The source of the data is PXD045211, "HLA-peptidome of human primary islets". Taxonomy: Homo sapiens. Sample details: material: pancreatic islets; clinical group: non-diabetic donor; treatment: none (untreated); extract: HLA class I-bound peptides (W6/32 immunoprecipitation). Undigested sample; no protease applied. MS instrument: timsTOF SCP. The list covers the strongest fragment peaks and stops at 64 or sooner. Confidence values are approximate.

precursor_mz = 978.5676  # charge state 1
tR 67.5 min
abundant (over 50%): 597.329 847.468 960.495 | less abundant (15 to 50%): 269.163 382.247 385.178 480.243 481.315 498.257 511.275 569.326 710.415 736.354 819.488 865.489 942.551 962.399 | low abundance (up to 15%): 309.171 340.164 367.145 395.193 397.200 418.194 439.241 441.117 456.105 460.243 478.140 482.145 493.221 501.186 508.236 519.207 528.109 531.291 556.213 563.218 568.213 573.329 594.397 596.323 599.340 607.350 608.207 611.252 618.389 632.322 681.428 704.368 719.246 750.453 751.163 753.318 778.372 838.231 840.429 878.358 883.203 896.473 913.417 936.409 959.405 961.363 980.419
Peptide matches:
1. (-17.03)-QVSSLVLHI - 99%
Calculated monoisotopic mass: 977.5546 Da
Precursor mass error: +5.9 ppm
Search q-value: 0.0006
Protein: Ras GTPase-activating protein 1 (RASA1, P20936)
Measured neutral mass: 977.560 Da
Order not fixed by the main ion series: Q1-S3
Fragment ions: [(269.163, "y2"), (382.247, "y3"), (385.178, "b4"), (480.243, "b5-18"), (481.315, "y4"), (498.257, "b5"), (569.326, "a6"), (594.397, "y5"), (597.329, "b6"), (681.428, "y6"), (710.415, "b7"), (750.453, "y7-18"), (847.468, "b8")]